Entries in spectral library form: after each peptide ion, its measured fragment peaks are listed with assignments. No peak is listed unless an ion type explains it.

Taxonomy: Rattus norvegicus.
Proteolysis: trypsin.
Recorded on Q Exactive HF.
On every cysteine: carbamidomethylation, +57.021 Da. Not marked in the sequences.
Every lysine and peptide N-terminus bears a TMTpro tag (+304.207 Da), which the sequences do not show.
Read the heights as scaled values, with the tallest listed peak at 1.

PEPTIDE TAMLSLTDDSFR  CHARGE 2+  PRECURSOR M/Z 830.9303
120.081 <0.088> [Imm-F];
158.092 <0.025> [y1-NH3];
175.119 <0.111> [y1];
305.161 <0.023> [y2-NH3];
305.215 <0.087> [intact tag];
406.262 <0.063> [b1];
409.220 <0.267> [y3];
477.299 <0.052> [b2];
524.247 <0.197> [y4];
608.340 <0.086> [b3];
721.424 <0.076> [b4];
790.446 <0.047> [b5-H2O];
808.457 <0.068> [b5];
821.920 <0.041> [prec-H2O²⁺];
853.404 <0.021> [y7];
921.542 <0.029> [b6];
940.438 <0.064> [y8];
1053.520 <0.074> [y9];
1137.616 <0.043> [b8];
1184.561 <0.051> [y10];
1252.642 <0.062> [b9];
1255.600 <0.096> [y11];
1660.849 <1.000> [prec]
Conf.: 99%

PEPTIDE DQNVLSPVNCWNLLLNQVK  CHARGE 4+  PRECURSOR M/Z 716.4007
159.092 <0.079> [Imm-W];
169.133 <0.053> [int. PV-CO];
197.128 <0.040> [int. PV];
243.109 <0.047> [int. QN];
275.081 <0.047> [int. NC];
305.214 <0.078> [intact tag];
311.172 <0.065> [int. PVN];
420.241 <0.116> [b1];
451.320 <0.662> [y1];
461.160 <0.045> [int. NCW];
471.202 <0.053> [int. PVNC];
548.300 <0.202> [b2];
550.388 <0.328> [y2];
634.348 <0.055> [a3];
661.422 <0.036> [y3-NH3];
662.343 <1.000> [b3];
678.448 <0.113> [y3];
733.416 <0.150> [a4];
761.411 <0.671> [b4];
771.324 <0.098> [int. PVNCWN];
792.491 <0.254> [y4];
874.495 <0.260> [b5];
905.576 <0.183> [y5];
961.527 <0.280> [b6];
1018.659 <0.107> [y6];
1131.745 <0.037> [y7];
1245.785 <0.044> [y8];
1431.722 <0.053> [b10];
1844.926 <0.035> [b13];
1885.025 <0.082> [y13-NH3]
Conf.: 99%

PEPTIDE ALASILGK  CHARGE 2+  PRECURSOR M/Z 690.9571
305.215 <0.154> [intact tag];
348.257 <0.099> [a1];
376.252 <0.202> [b1];
451.320 <0.259> [y1];
461.341 <0.025> [a2];
489.336 <0.166> [b2];
508.342 <0.235> [y2];
560.373 <0.155> [b3];
621.426 <0.210> [y3];
629.394 <0.045> [b4-H2O];
647.405 <0.231> [b4];
732.494 <0.047> [a5];
734.510 <0.070> [y4];
742.479 <0.109> [b5-H2O];
760.489 <0.179> [b5];
821.542 <0.140> [y5];
873.573 <0.191> [b6];
892.579 <0.122> [y6];
930.595 <0.055> [b7];
1005.663 <0.092> [y7];
1380.908 <1.000> [prec]
Conf.: 99%

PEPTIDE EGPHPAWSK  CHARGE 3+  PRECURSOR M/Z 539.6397
110.071 <0.444> [Imm-H];
141.102 <0.219> [int. PA-CO];
159.092 <0.227> [Imm-W];
169.097 <0.183> [int. PA];
207.124 <0.032> [int. PH-CO];
235.119 <0.035> [int. PH];
292.141 <0.029> [int. GPH];
305.215 <0.122> [intact tag];
355.177 <0.045> [int. PAW];
406.262 <0.045> [a1];
434.257 <0.246> [b1];
442.208 <0.028> [int. PAWS];
451.320 <0.264> [y1];
491.279 <0.757> [b2];
588.332 <0.217> [b3];
697.395 <0.928> [a4];
707.407 <0.054> [y3-NH3];
724.432 <0.591> [y3];
725.390 <1.000> [b4];
795.469 <0.366> [y4];
822.443 <0.098> [b5];
865.485 <0.123> [a6];
874.510 <0.024> [y5-H2O];
892.522 <0.411> [y5];
893.480 <0.195> [b6]
Conf.: 99%

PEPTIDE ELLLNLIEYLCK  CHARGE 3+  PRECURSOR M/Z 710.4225
136.076 <0.177> [Imm-Y];
199.180 <0.038> [int. LL-CO];
200.139 <0.032> [int. LN-CO];
227.175 <0.033> [int. LL];
228.134 <0.141> [int. LN];
243.134 <0.054> [int. IE];
265.119 <0.034> [int. EY-CO];
293.113 <0.028> [int. EY];
305.214 <0.084> [intact tag];
341.218 <0.041> [int. LLN];
434.257 <0.064> [b1];
451.320 <0.460> [y1];
547.341 <0.181> [b2];
611.351 <0.735> [y2];
632.431 <0.029> [a3];
660.425 <0.690> [b3];
724.435 <0.265> [y3];
773.510 <0.524> [b4];
859.558 <0.043> [a5];
887.497 <0.090> [y4];
887.554 <1.000> [b5];
972.643 <0.028> [a6];
1000.637 <0.587> [b6];
1016.541 <0.141> [y5];
1113.722 <0.070> [b7];
1242.768 <0.080> [b8]
Conf.: 99%